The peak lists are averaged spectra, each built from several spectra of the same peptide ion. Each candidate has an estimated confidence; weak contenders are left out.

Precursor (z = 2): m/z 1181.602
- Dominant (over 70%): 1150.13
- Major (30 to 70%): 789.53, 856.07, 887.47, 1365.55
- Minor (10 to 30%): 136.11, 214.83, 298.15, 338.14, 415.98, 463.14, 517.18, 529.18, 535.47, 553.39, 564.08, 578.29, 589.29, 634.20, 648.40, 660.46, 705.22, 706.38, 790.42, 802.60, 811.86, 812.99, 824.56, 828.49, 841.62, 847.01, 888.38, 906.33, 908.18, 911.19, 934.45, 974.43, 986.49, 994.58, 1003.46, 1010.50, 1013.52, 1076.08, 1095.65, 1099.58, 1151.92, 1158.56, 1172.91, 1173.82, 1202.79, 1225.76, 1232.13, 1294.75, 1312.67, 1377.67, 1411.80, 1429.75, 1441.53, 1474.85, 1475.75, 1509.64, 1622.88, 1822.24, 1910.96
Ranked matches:
- Q[-17.0265]LINTVHVDM[+15.9949]LIVPLRDEEE (very high)
PTMs: cyclisation to pyroglutamate on Q1 and oxidation on M10
Molecular formula: C103H168N26O35S
Bonds covered: 9 of 19
Protein's organism: Escherichia coli
Order taken from the database: Q1-I3, M10-L11, I12-V13, P14-E20
Fragment assignments: {"887.47": "y7", "1099.58": "y9 +IV", "1474.85": "y12 +DM[+15.9949]L", "856.07": "y14(2+) +HV", "1910.96": "y16 +TV", "338.14": "b3 +Q[-17.0265]LI", "553.39": "b5 +NT", "789.53": "b7 +VH", "1003.46": "b9 +VD", "1475.75": "b13", "535.47": "b5-H2O", "634.20": "b6-H2O", "986.49": "y8 or b9-NH3", "1172.91": "p-H2O(2+)"}

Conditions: Species sampled: Escherichia coli. The technique used to fragment the peptides was HCD. Fragment m/z values are accurate only to about 0.5.